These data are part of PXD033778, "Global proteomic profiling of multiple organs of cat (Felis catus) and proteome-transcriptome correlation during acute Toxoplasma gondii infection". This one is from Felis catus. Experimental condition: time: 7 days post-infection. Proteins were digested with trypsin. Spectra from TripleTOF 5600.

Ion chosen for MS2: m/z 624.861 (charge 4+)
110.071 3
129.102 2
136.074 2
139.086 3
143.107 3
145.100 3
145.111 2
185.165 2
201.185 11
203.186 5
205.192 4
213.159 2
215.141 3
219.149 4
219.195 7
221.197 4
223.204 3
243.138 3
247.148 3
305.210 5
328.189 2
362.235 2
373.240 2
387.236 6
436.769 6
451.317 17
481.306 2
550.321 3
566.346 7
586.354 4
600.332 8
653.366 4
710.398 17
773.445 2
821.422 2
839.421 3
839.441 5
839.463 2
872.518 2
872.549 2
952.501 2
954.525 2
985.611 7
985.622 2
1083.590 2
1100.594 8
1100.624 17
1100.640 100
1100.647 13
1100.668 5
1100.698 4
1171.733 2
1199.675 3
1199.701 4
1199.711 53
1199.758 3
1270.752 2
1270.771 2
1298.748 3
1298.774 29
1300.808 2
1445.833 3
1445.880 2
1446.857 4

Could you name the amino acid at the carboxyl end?
K, that is, lysine.

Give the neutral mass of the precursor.
With 1.00728 as the proton mass, (m/z − 1.00728) × 4 = 2495.415 Da.

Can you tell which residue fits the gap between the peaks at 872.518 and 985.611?
Observed 113.093, residue mass 113.084, matched to leucine or isoleucine (L/I).

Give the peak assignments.
int(VL-CO) = 185.165, int(VL) = 213.159, whole tag = 305.210, b3-NH3²⁺ = 328.189, b4²⁺ = 387.236, b5²⁺ = 436.769, y1 = 451.317, y2 = 566.346, y3 = 653.366, y4 = 710.398, b4 = 773.445, y5-H2O = 821.422, y5 = 839.441, b5 = 872.518, b6 = 985.611, b7-NH3 = 1083.590, b7 = 1100.640, b8 = 1199.701, a9 = 1270.771, b9 = 1298.774, b10 = 1445.833

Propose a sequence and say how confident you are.
[iTRAQ8plex]-RNPTVLDVVFVLEGSDK[iTRAQ8plex] 99%

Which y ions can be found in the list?
y1, y2, y3, y4 and y5.